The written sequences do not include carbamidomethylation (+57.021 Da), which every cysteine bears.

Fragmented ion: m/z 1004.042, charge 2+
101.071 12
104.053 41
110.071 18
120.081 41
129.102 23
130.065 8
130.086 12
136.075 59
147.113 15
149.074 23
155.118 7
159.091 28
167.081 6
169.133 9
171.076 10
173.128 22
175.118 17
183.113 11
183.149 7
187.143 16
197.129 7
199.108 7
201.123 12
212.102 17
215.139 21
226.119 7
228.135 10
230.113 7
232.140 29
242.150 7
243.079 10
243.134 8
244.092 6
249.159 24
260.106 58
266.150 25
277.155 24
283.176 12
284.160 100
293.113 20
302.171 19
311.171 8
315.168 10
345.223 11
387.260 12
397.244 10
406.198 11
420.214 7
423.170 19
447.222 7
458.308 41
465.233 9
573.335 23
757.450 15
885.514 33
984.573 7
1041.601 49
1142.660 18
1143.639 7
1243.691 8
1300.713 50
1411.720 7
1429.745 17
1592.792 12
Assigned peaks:
* 101.071 = imm Q
* 136.075 = imm Y
* 173.128 = a2
* 175.118 = y1
* 183.113 = b2-H2O
* 187.143 = TL-CO internal
* 197.129 = TL-H2O internal
* 201.123 = b2
* 215.139 = TL internal
* 228.135 = VQ internal
* 232.140 = y2
* 249.159 = LY-CO internal
* 277.155 = LY internal
* 284.160 = b3-H2O
* 293.113 = YE internal
* 302.171 = b3
* 345.223 = y3
* 397.244 = b4-H2O
* 406.198 = LYE internal
* 458.308 = y4
* 465.233 = STLY internal
* 573.335 = y5
* 757.450 = y7
* 885.514 = y8
* 984.573 = y9
* 1041.601 = y10
* 1142.660 = y11
* 1243.691 = y12
* 1300.713 = y13
* 1429.745 = y14
Hits:
* ISTLYEGTTGVQALDLLGR (almost certain, 98%)
Modifications: none
Elemental formula: C88H147N23O30
Monoisotopic mass: 2006.0684 Da
Intensity explained: 59%
Bond coverage: 15 of 18

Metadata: Protein cleavage by trypsin. The instrument was Q Exactive. These are deconvoluted peaks, so an ion of higher charge, the precursor included, can appear at its 1+ m/z.